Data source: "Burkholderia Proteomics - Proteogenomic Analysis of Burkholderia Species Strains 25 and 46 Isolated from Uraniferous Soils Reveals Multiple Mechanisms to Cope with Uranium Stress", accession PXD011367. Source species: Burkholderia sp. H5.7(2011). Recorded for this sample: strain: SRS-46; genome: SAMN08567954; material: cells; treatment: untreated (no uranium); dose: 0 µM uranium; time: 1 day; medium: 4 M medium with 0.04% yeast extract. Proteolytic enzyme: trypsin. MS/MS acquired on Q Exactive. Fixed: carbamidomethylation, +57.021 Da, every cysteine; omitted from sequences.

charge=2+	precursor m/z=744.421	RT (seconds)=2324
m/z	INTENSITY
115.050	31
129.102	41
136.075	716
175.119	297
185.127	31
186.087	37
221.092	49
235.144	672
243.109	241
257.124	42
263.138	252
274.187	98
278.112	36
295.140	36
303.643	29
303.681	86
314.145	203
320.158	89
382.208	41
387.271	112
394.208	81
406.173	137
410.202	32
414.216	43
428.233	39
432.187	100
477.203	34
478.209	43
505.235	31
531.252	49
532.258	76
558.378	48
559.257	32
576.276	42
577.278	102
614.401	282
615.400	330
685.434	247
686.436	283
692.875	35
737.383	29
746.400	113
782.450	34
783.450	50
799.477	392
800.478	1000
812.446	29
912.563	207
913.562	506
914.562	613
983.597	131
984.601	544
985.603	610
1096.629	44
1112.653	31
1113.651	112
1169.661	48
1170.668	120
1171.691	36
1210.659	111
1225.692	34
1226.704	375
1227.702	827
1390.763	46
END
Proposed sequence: VYGGQAINAGGIIVR (confident, 99%)
Monoisotopic mass: 1486.8256 Da; Matched intensity: 38%; Bond coverage: 10 of 14; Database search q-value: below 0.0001; Observed mass: 1486.827 Da
Ion assignments: 136.075 [immonium Y]; 235.144 [a2]; 799.477 [y8]; 175.119 [y1]; 614.401 [y6]; 263.138 [b2]; 685.434 [y7]; 243.109 [int(GGQ)]; 912.563 [y9]; 314.145 [int(GGQA)]; 406.173 [int(YGGQ)]; 983.597 [y10]; 387.271 [y3]; 274.187 [y2]; 320.158 [b3]; 576.276 [b6]; 257.124 [int(GQA)]; 186.087 [int(AGG)]; 278.112 [int(YGG)]; 1225.692 [y13]; 782.450 [y8-NH3]; 505.235 [b5]